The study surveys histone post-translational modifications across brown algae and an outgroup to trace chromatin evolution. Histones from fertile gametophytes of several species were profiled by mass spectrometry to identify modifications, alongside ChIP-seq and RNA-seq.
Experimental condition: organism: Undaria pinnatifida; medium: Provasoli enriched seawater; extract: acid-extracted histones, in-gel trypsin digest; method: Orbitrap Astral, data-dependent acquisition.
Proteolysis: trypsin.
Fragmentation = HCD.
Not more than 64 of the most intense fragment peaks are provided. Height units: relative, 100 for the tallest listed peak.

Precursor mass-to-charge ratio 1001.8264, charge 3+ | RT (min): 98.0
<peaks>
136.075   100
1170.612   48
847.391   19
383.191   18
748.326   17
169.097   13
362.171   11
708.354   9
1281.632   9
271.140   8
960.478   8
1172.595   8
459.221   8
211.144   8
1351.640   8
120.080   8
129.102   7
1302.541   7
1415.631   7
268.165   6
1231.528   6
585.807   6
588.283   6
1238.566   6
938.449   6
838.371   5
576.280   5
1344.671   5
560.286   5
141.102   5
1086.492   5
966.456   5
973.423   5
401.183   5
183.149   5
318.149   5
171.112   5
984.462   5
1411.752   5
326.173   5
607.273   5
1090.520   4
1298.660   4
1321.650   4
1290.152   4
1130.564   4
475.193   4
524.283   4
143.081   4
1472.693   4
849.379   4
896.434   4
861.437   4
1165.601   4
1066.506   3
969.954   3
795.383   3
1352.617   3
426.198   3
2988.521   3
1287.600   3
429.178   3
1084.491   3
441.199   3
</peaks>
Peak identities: y4 576.280; y6 748.326; y7 847.391; y8 960.478; y10 1170.612; y10++ 585.807; y11 1298.660; y12 1411.752; y20++ 1130.564; y24++ 1321.650; b3 362.171; b4 459.221; y1-H2O 129.102; y11-NH3 1281.632; a2 171.112; internal PA-CO 141.102; internal PA 169.097; internal PL-CO 183.149; internal PL 211.144; internal PAV 268.165; internal DPL 326.173; internal PAVD 383.191; internal DPLD 441.199; Imm-Y 136.075
Peptide: (+27.99)-GIYPAVDPLDSTSTM(+15.99)LQPLIVGDEHYK, probability 30%